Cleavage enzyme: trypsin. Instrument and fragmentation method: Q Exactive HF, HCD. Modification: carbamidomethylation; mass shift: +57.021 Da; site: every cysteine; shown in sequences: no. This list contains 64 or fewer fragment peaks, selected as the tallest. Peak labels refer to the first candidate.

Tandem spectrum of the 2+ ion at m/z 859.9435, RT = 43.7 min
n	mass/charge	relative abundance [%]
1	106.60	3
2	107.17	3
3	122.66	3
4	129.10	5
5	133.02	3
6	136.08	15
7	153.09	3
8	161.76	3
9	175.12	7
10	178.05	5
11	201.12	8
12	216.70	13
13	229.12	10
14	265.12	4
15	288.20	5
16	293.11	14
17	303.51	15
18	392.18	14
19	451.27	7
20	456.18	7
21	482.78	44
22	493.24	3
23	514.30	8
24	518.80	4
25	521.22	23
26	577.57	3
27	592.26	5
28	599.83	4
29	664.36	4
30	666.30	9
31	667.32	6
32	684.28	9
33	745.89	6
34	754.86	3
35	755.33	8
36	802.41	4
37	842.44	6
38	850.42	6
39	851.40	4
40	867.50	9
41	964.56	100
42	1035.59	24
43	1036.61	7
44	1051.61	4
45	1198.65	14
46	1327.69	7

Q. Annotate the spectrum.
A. 175.12 = y1 | 288.20 = y2 | 514.30 = y4 | 867.50 = y8 | 964.56 = y9 | 482.78 = y9²⁺ | 1035.59 = y10 | 1198.65 = y11 | 599.83 = y11²⁺ | 1327.69 = y12 | 664.36 = y12²⁺ | 745.89 = y13²⁺ | 802.41 = y14²⁺ | 229.12 = b2 | 392.18 = b3 | 521.22 = b4 | 684.28 = b5 | 755.33 = b6 | 201.12 = a2 | 265.12 = internal YE-CO | 293.11 = internal YE | 451.27 = internal PPAGK | 456.18 = internal YEY | 136.08 = immonium Y

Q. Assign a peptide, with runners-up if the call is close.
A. DIYEYAPPAGKPELR [99%]

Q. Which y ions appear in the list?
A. y1, y2, y4, y8, y9, y10, y11, y12, y13 and y14.

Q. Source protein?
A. Aminotransferase class I/II-fold pyridoxal phosphate-dependent enzyme (KB449_05360, A0ABT6TDI4, Cohnella hashimotonis), residues 81 to 95.